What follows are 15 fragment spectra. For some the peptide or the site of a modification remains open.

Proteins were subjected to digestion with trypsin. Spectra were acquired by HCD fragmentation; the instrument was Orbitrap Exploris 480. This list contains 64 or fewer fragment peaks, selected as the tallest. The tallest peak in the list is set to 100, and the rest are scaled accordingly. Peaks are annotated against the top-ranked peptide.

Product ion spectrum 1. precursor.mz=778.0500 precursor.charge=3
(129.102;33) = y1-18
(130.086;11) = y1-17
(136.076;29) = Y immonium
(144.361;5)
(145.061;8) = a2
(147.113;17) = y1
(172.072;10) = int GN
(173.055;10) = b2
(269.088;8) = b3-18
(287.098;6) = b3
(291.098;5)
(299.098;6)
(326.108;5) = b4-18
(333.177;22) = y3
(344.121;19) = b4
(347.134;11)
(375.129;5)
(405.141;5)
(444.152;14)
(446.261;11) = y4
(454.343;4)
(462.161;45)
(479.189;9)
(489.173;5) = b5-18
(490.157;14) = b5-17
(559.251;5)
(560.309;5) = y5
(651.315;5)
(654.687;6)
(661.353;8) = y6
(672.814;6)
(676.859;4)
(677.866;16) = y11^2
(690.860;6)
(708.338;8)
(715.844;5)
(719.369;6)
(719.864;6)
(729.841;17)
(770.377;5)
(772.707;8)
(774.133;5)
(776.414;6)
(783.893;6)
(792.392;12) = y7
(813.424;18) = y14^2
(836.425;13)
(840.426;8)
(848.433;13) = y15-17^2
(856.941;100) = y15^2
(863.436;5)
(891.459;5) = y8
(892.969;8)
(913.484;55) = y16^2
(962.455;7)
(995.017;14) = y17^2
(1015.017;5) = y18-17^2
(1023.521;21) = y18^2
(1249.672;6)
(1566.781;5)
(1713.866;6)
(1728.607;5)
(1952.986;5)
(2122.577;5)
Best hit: DGNGYISAAELRH(+57.02)VMTNLGEK
Match confidence: more likely than not, 70%

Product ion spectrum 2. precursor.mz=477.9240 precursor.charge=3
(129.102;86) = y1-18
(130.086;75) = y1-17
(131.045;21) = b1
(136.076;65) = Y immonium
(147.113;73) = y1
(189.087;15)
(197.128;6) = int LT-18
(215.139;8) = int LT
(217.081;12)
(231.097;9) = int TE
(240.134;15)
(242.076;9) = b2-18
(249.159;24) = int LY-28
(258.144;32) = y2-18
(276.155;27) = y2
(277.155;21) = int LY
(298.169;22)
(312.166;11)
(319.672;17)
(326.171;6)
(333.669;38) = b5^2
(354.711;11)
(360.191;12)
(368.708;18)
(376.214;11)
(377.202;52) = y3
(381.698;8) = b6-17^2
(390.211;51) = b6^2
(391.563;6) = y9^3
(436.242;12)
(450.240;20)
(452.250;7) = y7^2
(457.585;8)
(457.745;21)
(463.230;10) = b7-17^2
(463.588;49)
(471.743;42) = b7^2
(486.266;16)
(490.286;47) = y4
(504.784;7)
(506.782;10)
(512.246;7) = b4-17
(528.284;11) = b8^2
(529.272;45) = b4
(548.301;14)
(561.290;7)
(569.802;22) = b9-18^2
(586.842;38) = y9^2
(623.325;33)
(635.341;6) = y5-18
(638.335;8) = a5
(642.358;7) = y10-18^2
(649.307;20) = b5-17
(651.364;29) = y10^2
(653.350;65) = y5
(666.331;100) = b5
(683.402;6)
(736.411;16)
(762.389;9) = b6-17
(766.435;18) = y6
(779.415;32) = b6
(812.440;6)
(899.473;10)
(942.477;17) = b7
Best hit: (+43.01)-SELRHLYLTEK
Match confidence: highly likely, 90%
Modified residues: carbamylation on the N-terminus
Calculated monoisotopic mass: 1430.7518 Da

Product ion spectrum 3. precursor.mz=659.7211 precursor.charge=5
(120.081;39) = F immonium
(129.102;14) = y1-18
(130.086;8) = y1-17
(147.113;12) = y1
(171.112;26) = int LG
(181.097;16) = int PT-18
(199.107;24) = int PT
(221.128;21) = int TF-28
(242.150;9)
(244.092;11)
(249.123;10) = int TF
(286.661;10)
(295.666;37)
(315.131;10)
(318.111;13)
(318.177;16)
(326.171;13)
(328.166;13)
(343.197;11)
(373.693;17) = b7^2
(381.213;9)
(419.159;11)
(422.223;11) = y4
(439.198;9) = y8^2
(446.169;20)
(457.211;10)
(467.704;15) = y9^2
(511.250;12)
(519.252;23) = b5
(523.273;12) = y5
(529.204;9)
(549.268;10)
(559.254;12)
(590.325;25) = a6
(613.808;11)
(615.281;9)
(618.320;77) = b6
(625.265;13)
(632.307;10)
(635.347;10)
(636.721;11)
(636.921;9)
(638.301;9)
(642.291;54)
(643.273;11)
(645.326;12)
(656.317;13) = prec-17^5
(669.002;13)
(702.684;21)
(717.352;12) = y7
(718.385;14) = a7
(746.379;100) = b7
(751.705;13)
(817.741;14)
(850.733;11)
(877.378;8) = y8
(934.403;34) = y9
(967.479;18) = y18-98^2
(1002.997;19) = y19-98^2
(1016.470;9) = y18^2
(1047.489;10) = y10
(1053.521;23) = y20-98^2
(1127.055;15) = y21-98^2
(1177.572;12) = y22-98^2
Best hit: SSRTSVQPTFTASQYRALS(+79.97)VLGC(+57.02)GHTSSTK
Match confidence: more likely than not, 65%
Also possible: SSRTSVQPTFTAS(+79.97)QYRALSVLGC(+57.02)GHTSSTK [less likely, 20%]
The fragments leave the site open.

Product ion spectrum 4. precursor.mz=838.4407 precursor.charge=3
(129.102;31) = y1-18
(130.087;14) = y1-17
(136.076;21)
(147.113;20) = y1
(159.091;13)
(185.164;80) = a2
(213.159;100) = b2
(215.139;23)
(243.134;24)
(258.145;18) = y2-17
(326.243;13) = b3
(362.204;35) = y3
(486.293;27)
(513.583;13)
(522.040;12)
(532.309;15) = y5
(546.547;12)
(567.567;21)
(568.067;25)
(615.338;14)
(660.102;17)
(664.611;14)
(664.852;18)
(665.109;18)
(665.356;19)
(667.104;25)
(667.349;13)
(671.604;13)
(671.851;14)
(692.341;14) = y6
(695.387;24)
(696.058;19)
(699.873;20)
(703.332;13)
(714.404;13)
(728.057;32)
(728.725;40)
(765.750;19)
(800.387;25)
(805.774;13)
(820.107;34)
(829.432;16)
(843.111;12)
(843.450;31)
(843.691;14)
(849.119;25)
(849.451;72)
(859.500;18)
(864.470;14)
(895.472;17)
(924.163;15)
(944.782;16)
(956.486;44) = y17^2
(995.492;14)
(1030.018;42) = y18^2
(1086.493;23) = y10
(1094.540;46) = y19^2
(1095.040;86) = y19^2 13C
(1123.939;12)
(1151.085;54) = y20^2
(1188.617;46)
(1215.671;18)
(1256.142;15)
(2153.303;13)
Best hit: VLIEFSLLRLENPD(-18.01)EAC(+57.02)AVSQK
Match confidence: less likely, 20%
Also possible: VLIEFSLLRLENPDE(-18.01)AC(+57.02)AVSQK [less likely, 15%]
The fragments leave the site open.

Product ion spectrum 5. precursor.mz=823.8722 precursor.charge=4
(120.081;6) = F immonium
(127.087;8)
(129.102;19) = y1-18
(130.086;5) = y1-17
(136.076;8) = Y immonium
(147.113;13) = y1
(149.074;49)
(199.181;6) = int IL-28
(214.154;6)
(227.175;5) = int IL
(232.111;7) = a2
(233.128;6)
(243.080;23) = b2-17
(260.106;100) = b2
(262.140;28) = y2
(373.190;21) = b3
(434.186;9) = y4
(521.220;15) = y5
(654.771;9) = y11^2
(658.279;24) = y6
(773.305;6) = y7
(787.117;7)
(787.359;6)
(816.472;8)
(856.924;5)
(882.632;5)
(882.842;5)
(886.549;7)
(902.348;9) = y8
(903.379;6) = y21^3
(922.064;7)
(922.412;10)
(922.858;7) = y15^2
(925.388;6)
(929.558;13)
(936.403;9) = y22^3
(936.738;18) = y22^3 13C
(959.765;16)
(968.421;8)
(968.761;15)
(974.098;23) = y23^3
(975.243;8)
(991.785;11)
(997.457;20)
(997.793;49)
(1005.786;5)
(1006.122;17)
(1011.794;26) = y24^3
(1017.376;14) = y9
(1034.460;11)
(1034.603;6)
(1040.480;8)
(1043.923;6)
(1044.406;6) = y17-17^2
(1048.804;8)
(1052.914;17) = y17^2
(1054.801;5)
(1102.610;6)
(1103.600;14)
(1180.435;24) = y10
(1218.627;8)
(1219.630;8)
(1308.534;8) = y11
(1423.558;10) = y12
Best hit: MQILVERFK(+43.01)PYC(+57.02)NFDKYDEDHSGDDK
Match confidence: highly likely, 85%
Modified residues: carbamylation on K9 and carbamidomethylation on C12
Calculated monoisotopic mass: 3291.4601 Da

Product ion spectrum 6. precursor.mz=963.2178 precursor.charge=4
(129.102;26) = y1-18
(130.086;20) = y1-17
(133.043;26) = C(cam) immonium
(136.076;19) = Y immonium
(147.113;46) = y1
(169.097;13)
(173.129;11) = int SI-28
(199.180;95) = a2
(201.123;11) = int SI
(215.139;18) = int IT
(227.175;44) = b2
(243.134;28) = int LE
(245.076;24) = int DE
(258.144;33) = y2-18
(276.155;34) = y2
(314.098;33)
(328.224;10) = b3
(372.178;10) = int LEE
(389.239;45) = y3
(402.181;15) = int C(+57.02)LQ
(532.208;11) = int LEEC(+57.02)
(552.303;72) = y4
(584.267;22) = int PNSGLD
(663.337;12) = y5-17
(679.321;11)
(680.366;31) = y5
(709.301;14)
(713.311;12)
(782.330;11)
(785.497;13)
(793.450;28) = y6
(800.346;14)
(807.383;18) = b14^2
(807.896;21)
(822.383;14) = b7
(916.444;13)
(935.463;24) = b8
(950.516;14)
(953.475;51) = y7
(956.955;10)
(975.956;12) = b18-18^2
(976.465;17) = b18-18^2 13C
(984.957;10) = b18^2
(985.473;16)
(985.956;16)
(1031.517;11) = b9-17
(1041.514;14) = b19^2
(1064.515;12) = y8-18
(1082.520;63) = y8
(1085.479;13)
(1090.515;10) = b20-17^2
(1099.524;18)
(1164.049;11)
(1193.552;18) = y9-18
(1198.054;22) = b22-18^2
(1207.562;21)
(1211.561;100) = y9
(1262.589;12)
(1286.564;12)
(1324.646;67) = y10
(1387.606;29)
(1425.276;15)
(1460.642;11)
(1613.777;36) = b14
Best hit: LITGC(+57.02)YNILANH(+57.02)ADPNSGLDESILEEC(+57.02)LQYLEK
Match confidence: about even, 60%
Also possible: LITGC(+57.02)YNILANHAD(+57.02)PNSGLDESILEEC(+57.02)LQYLEK [less likely, 10%]
The fragments leave the site open.

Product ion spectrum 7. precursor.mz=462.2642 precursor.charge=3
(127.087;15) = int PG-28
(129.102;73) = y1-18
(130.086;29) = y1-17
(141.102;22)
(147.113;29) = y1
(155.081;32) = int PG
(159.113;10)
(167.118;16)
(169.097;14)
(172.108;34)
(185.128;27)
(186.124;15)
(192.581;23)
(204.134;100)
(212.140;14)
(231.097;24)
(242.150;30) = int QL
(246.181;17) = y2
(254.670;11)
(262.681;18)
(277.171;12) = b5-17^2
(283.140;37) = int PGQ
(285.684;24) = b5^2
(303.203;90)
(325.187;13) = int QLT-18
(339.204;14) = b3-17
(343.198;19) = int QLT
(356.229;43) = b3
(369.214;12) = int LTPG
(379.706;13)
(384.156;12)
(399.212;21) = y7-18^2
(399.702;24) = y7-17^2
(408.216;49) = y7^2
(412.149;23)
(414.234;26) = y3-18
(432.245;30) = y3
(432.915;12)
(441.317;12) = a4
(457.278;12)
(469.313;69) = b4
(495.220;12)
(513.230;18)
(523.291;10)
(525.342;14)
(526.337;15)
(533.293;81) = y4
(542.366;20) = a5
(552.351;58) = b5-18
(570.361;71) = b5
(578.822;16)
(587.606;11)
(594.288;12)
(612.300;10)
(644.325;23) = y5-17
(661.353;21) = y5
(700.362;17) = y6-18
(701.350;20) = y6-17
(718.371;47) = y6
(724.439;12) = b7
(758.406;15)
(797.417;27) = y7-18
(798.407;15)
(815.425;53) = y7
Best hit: KVQLTPGQTE(+57.02)VK
Match confidence: more likely than not, 65%
Also possible: KVQLTPGQTEVK(+57.02) [less likely, 5%]
The fragments leave the site open.

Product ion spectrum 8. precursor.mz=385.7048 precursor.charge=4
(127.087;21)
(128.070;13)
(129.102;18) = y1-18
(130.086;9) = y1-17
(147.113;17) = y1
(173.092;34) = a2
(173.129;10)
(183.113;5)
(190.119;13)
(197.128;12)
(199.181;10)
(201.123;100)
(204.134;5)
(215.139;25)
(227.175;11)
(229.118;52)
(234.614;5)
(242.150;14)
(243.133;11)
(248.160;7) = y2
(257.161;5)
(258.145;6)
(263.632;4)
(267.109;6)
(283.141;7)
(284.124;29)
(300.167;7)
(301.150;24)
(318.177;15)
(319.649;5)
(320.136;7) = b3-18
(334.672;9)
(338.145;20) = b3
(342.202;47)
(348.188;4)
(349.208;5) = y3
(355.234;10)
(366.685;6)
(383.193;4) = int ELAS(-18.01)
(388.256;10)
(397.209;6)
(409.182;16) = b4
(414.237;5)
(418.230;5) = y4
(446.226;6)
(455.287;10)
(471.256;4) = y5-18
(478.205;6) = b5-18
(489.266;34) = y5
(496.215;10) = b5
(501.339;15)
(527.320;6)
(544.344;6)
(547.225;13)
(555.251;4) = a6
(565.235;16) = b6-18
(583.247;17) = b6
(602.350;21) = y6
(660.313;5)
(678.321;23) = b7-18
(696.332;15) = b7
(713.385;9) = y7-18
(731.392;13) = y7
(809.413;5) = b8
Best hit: AEHASSLLELAS(-18.01)TTK
Match confidence: more likely than not, 80%
Also possible: AEHASSLLELAST(-18.01)TK [less likely, 10%]
The fragments leave the site open.

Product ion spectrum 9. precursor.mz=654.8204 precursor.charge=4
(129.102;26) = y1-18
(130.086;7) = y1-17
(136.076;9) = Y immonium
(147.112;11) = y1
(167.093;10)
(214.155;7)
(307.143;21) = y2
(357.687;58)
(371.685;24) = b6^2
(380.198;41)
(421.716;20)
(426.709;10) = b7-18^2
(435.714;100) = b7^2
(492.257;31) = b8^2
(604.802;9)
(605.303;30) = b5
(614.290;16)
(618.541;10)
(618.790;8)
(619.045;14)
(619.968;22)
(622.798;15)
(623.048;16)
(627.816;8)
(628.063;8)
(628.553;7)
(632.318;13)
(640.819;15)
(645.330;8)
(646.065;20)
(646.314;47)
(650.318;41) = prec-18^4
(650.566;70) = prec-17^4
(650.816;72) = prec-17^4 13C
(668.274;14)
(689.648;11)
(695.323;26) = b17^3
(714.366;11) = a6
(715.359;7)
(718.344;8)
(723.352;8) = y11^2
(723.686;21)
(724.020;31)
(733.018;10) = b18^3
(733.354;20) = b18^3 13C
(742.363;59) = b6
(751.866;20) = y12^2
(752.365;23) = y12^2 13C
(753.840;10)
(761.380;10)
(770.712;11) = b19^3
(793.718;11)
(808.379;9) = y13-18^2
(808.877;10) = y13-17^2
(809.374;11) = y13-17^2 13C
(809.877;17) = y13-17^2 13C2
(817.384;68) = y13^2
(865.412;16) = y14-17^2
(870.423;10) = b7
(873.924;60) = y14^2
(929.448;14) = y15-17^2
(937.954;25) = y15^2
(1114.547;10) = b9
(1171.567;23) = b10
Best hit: ADRVYHQLMGHRPQLENLLC(+57.02)K, carrying a calcium ion in place of two protons (+37.947 Da) at an undetermined site
Match confidence: highly likely, 90%

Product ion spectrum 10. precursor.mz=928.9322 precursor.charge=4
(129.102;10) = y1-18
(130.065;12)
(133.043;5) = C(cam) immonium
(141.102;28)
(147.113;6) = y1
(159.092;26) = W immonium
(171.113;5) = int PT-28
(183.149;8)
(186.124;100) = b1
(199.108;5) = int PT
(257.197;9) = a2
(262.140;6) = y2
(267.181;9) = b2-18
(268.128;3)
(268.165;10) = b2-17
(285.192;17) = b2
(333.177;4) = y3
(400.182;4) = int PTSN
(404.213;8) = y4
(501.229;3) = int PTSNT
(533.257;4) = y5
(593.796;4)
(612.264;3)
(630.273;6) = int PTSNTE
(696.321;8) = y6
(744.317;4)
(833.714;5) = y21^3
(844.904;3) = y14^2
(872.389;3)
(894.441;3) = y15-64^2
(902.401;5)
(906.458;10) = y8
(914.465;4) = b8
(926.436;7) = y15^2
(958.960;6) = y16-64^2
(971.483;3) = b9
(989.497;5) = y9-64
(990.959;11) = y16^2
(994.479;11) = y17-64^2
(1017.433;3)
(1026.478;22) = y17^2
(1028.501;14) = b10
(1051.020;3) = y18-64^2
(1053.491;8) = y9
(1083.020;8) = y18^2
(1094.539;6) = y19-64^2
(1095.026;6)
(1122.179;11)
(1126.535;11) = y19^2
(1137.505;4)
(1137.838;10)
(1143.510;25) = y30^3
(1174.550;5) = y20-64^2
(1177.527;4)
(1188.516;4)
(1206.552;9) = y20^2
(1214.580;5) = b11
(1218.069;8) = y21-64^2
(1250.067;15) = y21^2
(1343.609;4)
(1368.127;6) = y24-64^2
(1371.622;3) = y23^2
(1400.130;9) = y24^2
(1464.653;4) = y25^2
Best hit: (+57.02)-KVPTSNTEGGWSC(+57.02)SLAEYIRHNDM(+15.99)PIYEAADK
Match confidence: more likely than not, 80%
Also possible: K(+57.02)VPTSNTEGGWSC(+57.02)SLAEYIRHNDM(+15.99)PIYEAADK [less likely, 10%]
The fragments leave the site open.

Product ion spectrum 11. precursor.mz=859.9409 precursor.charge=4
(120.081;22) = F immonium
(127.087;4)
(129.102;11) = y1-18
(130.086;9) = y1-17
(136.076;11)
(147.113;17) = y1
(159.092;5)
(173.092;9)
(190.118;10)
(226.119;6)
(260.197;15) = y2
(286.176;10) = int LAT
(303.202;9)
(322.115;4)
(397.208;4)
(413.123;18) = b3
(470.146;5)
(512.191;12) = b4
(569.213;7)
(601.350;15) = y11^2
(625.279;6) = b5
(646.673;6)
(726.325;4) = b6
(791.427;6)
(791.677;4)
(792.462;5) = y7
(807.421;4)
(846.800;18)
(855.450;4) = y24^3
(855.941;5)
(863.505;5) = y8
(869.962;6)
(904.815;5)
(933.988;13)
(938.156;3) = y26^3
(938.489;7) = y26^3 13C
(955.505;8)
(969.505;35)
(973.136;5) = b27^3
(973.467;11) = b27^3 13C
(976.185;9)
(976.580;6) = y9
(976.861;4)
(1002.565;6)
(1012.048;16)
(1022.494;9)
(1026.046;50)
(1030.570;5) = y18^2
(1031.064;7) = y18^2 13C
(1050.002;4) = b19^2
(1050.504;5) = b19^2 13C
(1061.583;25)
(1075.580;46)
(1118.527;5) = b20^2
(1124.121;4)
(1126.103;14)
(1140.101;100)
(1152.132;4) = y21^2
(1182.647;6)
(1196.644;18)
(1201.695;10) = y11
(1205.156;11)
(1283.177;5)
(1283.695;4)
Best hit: DC(+57.02)HVLTFSSSGSVSDH(+57.02)LVLHPQLATGNFIIK
Match confidence: about even, 40%
Also possible: DC(+57.02)HVLTFSSSGSVSDHLVLH(+57.02)PQLATGNFIIK [less likely, 20%]; DC(+57.02)HVLTFSSSGSVSD(+57.02)HLVLHPQLATGNFIIK [less likely, 5%]
The fragments leave the site open.

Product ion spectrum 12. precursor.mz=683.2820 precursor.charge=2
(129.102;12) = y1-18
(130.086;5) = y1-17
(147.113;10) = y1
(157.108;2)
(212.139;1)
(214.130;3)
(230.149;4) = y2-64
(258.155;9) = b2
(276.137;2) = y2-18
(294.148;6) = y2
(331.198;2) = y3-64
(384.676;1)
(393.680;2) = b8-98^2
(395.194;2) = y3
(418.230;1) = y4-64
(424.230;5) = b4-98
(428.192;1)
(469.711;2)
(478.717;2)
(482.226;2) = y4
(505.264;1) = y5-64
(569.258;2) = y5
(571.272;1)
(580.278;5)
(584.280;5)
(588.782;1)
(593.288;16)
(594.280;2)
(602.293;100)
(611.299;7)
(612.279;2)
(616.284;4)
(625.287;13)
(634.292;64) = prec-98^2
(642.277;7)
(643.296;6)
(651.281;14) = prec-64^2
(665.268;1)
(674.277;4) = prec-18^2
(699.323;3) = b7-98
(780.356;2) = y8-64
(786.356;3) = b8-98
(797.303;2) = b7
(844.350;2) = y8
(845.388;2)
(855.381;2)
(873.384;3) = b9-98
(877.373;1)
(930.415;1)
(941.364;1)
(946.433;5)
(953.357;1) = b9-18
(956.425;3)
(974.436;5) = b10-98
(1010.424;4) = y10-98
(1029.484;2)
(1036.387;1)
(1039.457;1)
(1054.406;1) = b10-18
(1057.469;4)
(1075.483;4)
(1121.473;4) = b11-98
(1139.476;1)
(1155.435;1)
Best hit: RTPS(+79.97)SGMSSTM(+15.99)K
Match confidence: highly likely, 95%
Modified residues: phosphorylation on S4 and oxidation on M11
Calculated monoisotopic mass: 1364.5466 Da

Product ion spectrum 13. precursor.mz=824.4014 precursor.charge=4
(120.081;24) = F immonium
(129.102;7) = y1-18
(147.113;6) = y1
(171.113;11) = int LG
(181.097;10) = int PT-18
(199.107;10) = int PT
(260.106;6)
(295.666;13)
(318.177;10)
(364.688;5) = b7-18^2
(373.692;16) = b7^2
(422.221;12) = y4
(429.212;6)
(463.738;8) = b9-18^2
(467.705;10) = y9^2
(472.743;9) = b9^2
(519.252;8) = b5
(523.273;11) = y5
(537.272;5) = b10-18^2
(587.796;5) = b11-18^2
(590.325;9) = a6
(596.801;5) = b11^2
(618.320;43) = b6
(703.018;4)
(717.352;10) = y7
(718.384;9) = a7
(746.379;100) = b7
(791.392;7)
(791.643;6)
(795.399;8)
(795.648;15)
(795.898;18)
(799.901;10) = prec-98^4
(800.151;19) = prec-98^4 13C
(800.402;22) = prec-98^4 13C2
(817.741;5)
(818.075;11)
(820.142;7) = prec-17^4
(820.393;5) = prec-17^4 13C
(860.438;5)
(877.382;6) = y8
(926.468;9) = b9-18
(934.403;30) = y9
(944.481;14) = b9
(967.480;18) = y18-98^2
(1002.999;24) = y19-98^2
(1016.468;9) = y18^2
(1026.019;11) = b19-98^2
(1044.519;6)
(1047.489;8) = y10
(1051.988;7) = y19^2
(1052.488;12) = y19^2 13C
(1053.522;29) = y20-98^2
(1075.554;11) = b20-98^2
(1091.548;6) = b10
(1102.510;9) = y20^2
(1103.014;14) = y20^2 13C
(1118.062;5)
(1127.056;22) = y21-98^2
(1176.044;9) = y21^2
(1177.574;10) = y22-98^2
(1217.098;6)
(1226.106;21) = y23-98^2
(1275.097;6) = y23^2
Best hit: SSRTSVQPTFTASQYRALS(+79.97)VLGC(+57.02)GHTSSTK
Match confidence: about even, 55%
Also possible: SSRTSVQPTFTAS(+79.97)QYRALSVLGC(+57.02)GHTSSTK [less likely, 30%]
The fragments leave the site open.

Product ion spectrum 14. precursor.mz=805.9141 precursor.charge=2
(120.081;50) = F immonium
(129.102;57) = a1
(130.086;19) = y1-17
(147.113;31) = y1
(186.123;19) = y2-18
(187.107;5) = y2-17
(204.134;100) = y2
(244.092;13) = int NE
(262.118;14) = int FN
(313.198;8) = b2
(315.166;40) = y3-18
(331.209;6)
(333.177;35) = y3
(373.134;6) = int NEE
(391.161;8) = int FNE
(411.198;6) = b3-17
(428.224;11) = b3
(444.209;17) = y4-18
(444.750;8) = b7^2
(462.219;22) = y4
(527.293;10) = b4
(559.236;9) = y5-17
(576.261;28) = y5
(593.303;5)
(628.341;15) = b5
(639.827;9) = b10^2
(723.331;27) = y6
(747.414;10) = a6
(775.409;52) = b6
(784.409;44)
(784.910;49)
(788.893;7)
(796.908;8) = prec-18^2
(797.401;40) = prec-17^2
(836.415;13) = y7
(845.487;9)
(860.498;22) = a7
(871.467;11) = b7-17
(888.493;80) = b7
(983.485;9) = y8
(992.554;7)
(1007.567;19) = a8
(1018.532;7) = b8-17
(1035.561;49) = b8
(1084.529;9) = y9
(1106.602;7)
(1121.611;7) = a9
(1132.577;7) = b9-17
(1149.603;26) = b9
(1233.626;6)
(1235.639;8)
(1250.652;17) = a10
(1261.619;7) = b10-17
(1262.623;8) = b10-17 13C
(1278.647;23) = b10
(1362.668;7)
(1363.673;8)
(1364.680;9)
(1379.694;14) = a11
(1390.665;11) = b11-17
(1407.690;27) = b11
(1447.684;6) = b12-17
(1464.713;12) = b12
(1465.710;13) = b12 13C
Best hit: (+43.01)-IRDVTFLFNEEGK
Match confidence: more likely than not, 80%

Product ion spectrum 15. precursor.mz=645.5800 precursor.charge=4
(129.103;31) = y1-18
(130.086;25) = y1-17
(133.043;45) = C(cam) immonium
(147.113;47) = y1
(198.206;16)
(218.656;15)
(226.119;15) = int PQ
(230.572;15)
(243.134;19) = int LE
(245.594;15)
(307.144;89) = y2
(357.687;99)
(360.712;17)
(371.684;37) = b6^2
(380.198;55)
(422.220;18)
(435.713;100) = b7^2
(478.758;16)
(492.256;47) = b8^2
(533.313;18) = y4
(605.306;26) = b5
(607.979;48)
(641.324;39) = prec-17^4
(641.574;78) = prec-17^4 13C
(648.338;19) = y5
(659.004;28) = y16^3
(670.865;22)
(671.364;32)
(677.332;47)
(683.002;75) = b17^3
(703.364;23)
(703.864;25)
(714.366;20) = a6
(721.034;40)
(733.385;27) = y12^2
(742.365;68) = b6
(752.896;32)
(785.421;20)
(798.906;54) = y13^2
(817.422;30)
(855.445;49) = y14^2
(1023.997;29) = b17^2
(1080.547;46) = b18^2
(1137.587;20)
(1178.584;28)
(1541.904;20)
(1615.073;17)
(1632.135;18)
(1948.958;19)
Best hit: ADRVYHQLMGHRPQLEN(+0.98)LLC(+57.02)K
Match confidence: almost certain, 98%
Modified residues: deamidation on N17 and carbamidomethylation on C20
Calculated monoisotopic mass: 2578.2897 Da